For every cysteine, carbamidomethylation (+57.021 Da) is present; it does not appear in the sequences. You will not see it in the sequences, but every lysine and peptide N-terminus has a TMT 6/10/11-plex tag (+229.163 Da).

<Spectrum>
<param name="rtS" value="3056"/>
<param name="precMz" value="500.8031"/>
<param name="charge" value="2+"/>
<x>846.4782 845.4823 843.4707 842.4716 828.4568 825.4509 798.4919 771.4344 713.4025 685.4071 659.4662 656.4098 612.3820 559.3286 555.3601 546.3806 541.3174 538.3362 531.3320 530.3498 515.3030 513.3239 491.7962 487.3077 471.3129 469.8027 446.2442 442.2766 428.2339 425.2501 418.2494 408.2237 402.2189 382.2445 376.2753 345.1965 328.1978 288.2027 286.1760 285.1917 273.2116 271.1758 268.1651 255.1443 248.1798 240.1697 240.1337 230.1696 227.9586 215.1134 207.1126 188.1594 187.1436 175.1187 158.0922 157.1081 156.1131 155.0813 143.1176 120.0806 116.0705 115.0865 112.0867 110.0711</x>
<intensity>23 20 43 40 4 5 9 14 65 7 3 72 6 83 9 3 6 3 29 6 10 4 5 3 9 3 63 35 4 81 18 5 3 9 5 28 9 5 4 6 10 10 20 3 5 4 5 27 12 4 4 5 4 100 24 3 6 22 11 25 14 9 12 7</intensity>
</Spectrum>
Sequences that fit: {"DTLPGLR": "high"}
Formula: C41[13C]4H78N11[15N]O13
Intensity explained: 67%
Bonds covered: 5 of 6
Precursor neutral mass: 999.592 Da
Order not fixed by the main ion series: P4-G5
Peak labels: [(112.0867, "imm R-NH3"), (155.0813, "int. PG"), (157.1081, "y1-H2O"), (158.0922, "y1-NH3"), (175.1187, "y1"), (230.1696, "cleaved tag"), (268.1651, "int. LPG"), (271.1758, "y2-NH3"), (288.2027, "y2"), (328.1978, "y3-NH3"), (345.1965, "b1"), (418.2494, "a2"), (425.2501, "y4-NH3"), (428.2339, "b2-H2O"), (442.2766, "y4"), (446.2442, "b2"), (491.7962, "precursor-H2O++"), (531.3320, "a3"), (538.3362, "y5-NH3"), (541.3174, "b3-H2O"), (555.3601, "y5"), (559.3286, "b3"), (656.4098, "y6"), (685.4071, "a5"), (713.4025, "b5")]

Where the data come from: Sample species: Drosophila melanogaster. Sample details: material: embryos; time: 18-24 h after egg laying; extract: anti-HA immunoprecipitation; mixed conditions: BRWD3-HA IP and Oregon-R control IP, 3 replicates each. Peptides were produced with trypsin as the protease. Spectra were recorded on Orbitrap Fusion using HCD fragmentation.